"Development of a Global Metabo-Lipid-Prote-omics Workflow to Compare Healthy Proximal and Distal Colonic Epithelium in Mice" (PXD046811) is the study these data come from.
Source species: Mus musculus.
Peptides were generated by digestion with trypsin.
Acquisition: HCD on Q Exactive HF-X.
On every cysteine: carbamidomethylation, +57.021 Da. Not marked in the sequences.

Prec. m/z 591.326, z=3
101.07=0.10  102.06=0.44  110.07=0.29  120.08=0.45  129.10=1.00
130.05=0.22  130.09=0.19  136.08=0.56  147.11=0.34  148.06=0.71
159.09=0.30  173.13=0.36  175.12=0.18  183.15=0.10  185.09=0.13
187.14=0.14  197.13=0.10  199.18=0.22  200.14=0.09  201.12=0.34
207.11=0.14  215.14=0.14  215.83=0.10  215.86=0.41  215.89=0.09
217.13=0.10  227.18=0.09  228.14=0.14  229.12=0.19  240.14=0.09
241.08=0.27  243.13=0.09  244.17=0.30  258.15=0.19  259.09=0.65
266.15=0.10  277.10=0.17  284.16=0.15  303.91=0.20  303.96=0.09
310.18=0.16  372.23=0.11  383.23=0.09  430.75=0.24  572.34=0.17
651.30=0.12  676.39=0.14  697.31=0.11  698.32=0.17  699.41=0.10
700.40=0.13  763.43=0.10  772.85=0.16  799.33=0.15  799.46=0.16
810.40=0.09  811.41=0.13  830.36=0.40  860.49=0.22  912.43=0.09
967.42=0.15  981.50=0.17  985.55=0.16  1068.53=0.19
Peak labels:
immonium Q 101.07
immonium E 102.06
y1-H2O 130.05
y1 148.06
immonium W 159.09
b5-H2O^2 228.14
internal-GVT-H2O 240.14
internal-GVT 258.15
y2-H2O 259.09
internal-PSV-H2O 266.15
y2 277.10
internal-PSV 284.16
b4 372.23
internal-PSVV 383.23
b6 572.34
b7 700.40
b8 799.46
b9 985.55
ID: KSGVTVQVWKPSVVEE
Conf.: 90%
Also possible: none in contention
PTMs: none
Molecular formula: C80H130N20O25
Theoretical neutral mass: 1770.9516 Da
Explained intensity: 30%
Bond coverage: 7 of 15
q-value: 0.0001
Protein match: Synaptopodin-2 (Synpo2, Q91YE8)
Species: Mus musculus